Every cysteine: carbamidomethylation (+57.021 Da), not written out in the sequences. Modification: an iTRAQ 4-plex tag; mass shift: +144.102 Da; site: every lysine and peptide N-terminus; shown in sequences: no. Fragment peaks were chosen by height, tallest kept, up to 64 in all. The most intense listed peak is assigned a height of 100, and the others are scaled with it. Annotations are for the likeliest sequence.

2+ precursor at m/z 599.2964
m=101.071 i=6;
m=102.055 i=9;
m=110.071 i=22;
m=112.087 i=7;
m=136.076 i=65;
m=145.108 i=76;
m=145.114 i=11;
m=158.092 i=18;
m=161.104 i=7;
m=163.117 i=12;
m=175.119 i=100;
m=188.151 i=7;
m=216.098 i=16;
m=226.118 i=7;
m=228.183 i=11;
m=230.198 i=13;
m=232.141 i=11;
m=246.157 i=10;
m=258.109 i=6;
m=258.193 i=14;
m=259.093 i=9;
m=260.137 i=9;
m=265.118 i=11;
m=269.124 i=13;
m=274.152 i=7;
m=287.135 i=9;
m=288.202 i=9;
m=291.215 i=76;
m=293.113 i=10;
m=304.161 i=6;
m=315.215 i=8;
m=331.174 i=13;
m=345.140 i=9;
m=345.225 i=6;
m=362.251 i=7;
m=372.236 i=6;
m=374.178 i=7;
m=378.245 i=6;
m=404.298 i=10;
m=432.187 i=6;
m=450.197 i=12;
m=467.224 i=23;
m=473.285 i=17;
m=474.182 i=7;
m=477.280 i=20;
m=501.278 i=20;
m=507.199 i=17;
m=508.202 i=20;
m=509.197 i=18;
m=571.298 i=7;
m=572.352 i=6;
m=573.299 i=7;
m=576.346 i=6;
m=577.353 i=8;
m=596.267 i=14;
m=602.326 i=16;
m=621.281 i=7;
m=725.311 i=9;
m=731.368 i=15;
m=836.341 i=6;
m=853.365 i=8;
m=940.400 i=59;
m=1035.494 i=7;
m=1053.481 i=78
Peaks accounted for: 175.119 y1 +R | 304.161 y2 +E | 467.224 y3 +Y | 596.267 y4 +E | 725.311 y5 +E | 853.365 y6 +Q | 940.400 y7 +S | 258.193 b1 +L | 345.225 b2 +S | 473.285 b3 +Q | 602.326 b4 +E | 731.368 b5 +E | 158.092 y1-NH3 | 287.135 y2-NH3 | 450.197 y3-NH3 | 836.341 y6-NH3 | 230.198 a1 | 345.140 int SQE | 474.182 int SQEE | 101.071 Q immonium | 102.055 E immonium | 112.087 R-NH3 immonium | 136.076 Y immonium | 145.108 cleaved tag
Candidate: LSQEEYER
Probability correct: 99%
Elemental formula: C48[13C]3H80N13[15N]O19
Calculated mass: 1196.5795 Da
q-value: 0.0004
Species: Mus musculus

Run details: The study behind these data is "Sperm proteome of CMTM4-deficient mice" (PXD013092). This sample is of Mus musculus origin. Conditions of this sample: material: sperm; itraq mix: Cmtm4 knockout and wild type. Cleavage enzyme: trypsin. Instrument for these spectra: Q Exactive.